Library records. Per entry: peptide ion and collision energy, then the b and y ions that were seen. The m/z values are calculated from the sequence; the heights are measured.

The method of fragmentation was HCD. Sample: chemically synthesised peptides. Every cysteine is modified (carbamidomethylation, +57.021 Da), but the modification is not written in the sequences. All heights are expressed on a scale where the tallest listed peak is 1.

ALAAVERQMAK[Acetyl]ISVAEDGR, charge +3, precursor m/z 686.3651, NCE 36
<pre>
(175.119 m/z, 0.130) y1
(185.128 m/z, 0.620) b2
(232.140 m/z, 0.980) y2
(256.166 m/z, 0.380) b3
(327.203 m/z, 0.100) b4
(347.167 m/z, 0.180) y3
(476.210 m/z, 0.110) y4
(547.247 m/z, 0.510) y5
(646.315 m/z, 0.310) y6
(711.415 m/z, 0.040) b7
(733.348 m/z, 1.000) y7
(751.891 m/z, 0.040) y13++
(816.412 m/z, 0.220) y14++
(839.473 m/z, 0.120) b8
(846.432 m/z, 0.400) y8
(865.946 m/z, 0.290) y15++
(901.465 m/z, 0.380) y16++
(936.983 m/z, 0.760) y17++
(970.514 m/z, 0.130) b9
(1016.537 m/z, 0.140) y9
(1041.551 m/z, 0.230) b10
(1087.574 m/z, 0.120) y10
(1211.656 m/z, 0.200) b11
(1218.615 m/z, 0.030) y11
(1346.673 m/z, 0.040) y12
</pre>

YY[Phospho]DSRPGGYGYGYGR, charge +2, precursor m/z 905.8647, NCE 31
<pre>
(175.119 m/z, 0.040) y1
(232.140 m/z, 0.020) y2
(395.204 m/z, 0.020) y3
(407.100 m/z, 0.040) b2
(452.225 m/z, 0.040) y4
(522.127 m/z, 0.030) b3
(523.738 m/z, 0.020) y10++
(601.789 m/z, 0.040) y11++
(609.159 m/z, 0.010) b4
(615.289 m/z, 0.020) y5
(645.305 m/z, 1.000) y12++
(672.310 m/z, 0.040) y6
(702.818 m/z, 0.060) y13++
(765.260 m/z, 0.140) b5
(824.333 m/z, 0.020) y14++
(835.373 m/z, 0.020) y7
(892.395 m/z, 0.020) y8
(919.335 m/z, 0.020) b7
(949.416 m/z, 0.010) y9
(976.356 m/z, 0.010) b8
(1046.469 m/z, 0.360) y10
(1139.419 m/z, 0.020) b9
(1196.441 m/z, 0.020) b10
(1359.504 m/z, 0.020) b11
(1416.526 m/z, 0.020) b12
(1579.589 m/z, 0.010) b13
(1636.610 m/z, 0.010) b14
</pre>

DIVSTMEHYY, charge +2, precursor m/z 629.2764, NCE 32
<pre>
(182.081 m/z, 0.080) y1
(229.118 m/z, 1.000) b2
(328.187 m/z, 0.150) b3
(345.145 m/z, 0.100) y2
(415.219 m/z, 0.030) b4
(482.203 m/z, 0.470) y3
(611.246 m/z, 0.160) y4
(742.286 m/z, 0.150) y5
(843.334 m/z, 0.220) y6
(930.366 m/z, 0.780) y7
(1029.435 m/z, 0.480) y8
</pre>

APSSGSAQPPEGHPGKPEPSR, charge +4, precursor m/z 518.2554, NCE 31
<pre>
(169.097 m/z, 0.070) b2
(175.119 m/z, 0.020) y1
(256.129 m/z, 0.020) b3
(293.153 m/z, 0.050) y5++
(359.204 m/z, 0.080) y3
(400.183 m/z, 0.010) b5
(429.886 m/z, 0.030) y12+++
(434.238 m/z, 0.100) y8++
(462.237 m/z, 0.310) y13+++
(487.215 m/z, 0.070) b6
(502.767 m/z, 0.020) y9++
(531.278 m/z, 0.050) y10++
(558.252 m/z, 0.080) b7
(585.299 m/z, 0.170) y5
(595.799 m/z, 0.050) y11++
(644.326 m/z, 0.460) y12++
(686.310 m/z, 0.090) b8
(692.852 m/z, 1.000) y13++
(713.394 m/z, 0.010) y6
(770.416 m/z, 0.010) y7
(864.427 m/z, 0.010) y17++
(867.468 m/z, 0.180) y8
(1061.549 m/z, 0.010) y10
</pre>

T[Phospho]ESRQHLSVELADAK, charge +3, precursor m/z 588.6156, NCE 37
<pre>
(147.113 m/z, 0.720) y1
(218.150 m/z, 1.000) y2
(333.177 m/z, 0.420) y3
(404.214 m/z, 0.210) y4
(517.298 m/z, 0.220) y5
(646.341 m/z, 0.460) y6
(745.409 m/z, 0.260) y7
(832.441 m/z, 0.570) y8
(945.525 m/z, 0.130) y9
</pre>

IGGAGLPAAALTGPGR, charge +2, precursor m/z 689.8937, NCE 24
<pre>
(228.134 m/z, 0.010) b3
(299.171 m/z, 0.030) b4
(329.193 m/z, 0.010) y3
(356.193 m/z, 0.200) b5
(386.215 m/z, 0.030) y4
(455.759 m/z, 0.050) y10++
(469.277 m/z, 0.260) b6
(487.262 m/z, 0.030) y5
(512.301 m/z, 0.010) y11++
(600.346 m/z, 0.030) y6
(637.367 m/z, 0.010) b8
(671.383 m/z, 0.040) y7
(708.404 m/z, 0.010) b9
(742.421 m/z, 0.040) y8
(779.441 m/z, 0.010) b10
(813.458 m/z, 0.020) y9
(910.510 m/z, 1.000) y10
(1023.595 m/z, 0.020) y11
(1080.616 m/z, 0.060) y12
</pre>

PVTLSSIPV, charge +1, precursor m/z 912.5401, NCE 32
<pre>
(197.128 m/z, 0.343) b2
(215.139 m/z, 0.371) y2
(298.176 m/z, 1.000) b3
(328.223 m/z, 0.029) y3
(411.260 m/z, 0.571) b4
(498.292 m/z, 0.486) b5
(502.287 m/z, 0.043) y5
(585.324 m/z, 0.414) b6
(698.408 m/z, 0.071) b7
</pre>

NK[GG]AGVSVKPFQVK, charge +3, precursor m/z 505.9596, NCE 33
<pre>
(147.113 m/z, 0.220) y1
(246.181 m/z, 0.100) y2
(261.158 m/z, 0.030) y4++
(309.684 m/z, 0.130) y5++
(336.177 m/z, 0.010) b6++
(357.188 m/z, 0.170) b2
(373.732 m/z, 0.090) y6++
(374.240 m/z, 0.080) y3
(423.266 m/z, 0.010) y7++
(428.225 m/z, 0.080) b3
(466.782 m/z, 0.190) y8++
(485.247 m/z, 0.010) b4
(516.316 m/z, 0.060) y9++
(521.308 m/z, 0.090) y4
(544.827 m/z, 0.390) y10++
(580.345 m/z, 0.970) y11++
(584.315 m/z, 0.060) b5
(618.361 m/z, 1.000) y5
(635.849 m/z, 0.020) b11++
(671.347 m/z, 0.080) b6
(685.383 m/z, 0.020) b12++
(701.414 m/z, 0.240) y12++
(746.456 m/z, 0.250) y6
(770.416 m/z, 0.040) b7
(845.524 m/z, 0.070) y7
(932.556 m/z, 0.170) y8
(1031.625 m/z, 0.020) y9
(1088.646 m/z, 0.070) y10
(1159.683 m/z, 0.030) y11
</pre>